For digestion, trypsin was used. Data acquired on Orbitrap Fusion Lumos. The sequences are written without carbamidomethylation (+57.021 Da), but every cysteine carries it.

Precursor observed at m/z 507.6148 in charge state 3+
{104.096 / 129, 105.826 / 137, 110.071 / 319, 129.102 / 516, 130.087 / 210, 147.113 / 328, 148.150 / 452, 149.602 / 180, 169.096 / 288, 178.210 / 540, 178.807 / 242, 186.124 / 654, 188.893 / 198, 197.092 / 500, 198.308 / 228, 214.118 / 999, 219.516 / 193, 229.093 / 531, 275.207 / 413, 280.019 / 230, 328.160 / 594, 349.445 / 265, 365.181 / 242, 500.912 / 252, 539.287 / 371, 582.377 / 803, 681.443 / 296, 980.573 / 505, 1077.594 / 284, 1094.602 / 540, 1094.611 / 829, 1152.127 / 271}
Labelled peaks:
110.071 → imm. H
129.102 → y1-H2O
130.087 → y1-NH3
147.113 → y1
186.124 → a2
197.092 → b2-NH3
214.118 → b2
229.093 → int(NN)
275.207 → y2
328.160 → b3
539.287 → y10-NH3^2
582.377 → y5
681.443 → y6
980.573 → y9
1077.594 → y10-NH3
1094.602 → y10
Putative peptide: VNNVNGNQVGHLKK (0.50); VNNVNGNQVGHIKK (0.50)
Leucine and isoleucine cannot be told apart here.